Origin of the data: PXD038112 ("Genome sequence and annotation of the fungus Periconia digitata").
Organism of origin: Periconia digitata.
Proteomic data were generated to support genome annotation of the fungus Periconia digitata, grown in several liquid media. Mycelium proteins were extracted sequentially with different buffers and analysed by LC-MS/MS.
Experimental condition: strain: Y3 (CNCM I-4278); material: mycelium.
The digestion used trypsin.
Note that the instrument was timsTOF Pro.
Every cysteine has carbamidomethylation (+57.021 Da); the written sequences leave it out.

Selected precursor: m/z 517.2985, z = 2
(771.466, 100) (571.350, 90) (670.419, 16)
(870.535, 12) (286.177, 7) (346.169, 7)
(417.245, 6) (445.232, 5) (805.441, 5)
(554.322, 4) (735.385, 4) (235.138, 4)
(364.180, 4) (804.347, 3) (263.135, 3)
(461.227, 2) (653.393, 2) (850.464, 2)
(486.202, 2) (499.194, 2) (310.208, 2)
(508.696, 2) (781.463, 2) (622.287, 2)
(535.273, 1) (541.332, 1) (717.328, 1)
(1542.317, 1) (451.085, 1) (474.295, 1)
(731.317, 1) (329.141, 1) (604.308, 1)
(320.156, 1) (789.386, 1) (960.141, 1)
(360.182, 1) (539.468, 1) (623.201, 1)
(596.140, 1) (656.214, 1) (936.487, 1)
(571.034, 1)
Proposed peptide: YVTVPIVSR [0.99]
PTMs: none
Formula: C48H80N12O13
Bonds covered: 5 of 8
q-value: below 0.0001
Precursor neutral mass: 1032.582 Da
Stretches of unproven order: I6-R9
Identified fragments: 771.466 -> y7 | 571.350 -> y5 | 670.419 -> y6 | 870.535 -> y8 | 286.177 -> y5++ | 346.169 -> b3-H2O | 445.232 -> b4-H2O | 554.322 -> y5-NH3 | 235.138 -> a2 | 364.180 -> b3 | 263.135 -> b2 | 653.393 -> y6-NH3 | 310.208 -> int(VPI) | 474.295 -> y4